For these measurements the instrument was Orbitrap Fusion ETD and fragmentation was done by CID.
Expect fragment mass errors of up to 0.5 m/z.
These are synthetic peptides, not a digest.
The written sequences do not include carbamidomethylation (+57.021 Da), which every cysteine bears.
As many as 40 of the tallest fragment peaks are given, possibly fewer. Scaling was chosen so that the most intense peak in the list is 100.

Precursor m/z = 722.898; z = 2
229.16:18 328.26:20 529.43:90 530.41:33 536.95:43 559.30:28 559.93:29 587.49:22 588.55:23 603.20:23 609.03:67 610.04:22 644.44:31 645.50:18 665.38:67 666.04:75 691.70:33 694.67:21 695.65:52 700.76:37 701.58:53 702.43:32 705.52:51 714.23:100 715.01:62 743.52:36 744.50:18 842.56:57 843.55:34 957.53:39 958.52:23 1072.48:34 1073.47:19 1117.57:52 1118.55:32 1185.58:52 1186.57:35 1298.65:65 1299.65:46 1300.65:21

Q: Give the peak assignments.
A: 229.16 [b2] | 328.26 [b3] | 529.43 [y4] | 530.41 [y4 iso1] | 536.95 [b9++] | 559.30 [y9++] | 603.20 [b5] | 609.03 [y10++] | 644.44 [y5] | 665.38 [y11++] | 714.23 [p-H2O++] | 743.52 [y6] | 744.50 [y6 iso1] | 842.56 [y7] | 843.55 [y7 iso1] | 957.53 [y8] | 958.52 [y8 iso1] | 1072.48 [b9] | 1073.47 [b9 iso1] | 1117.57 [y9] | 1118.55 [y9 iso1] | 1185.58 [b10] | 1186.57 [b10 iso1] | 1298.65 [b11] | 1299.65 [b11 iso1]

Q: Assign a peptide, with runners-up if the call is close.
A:
* DLVCDVVDRILK (99%)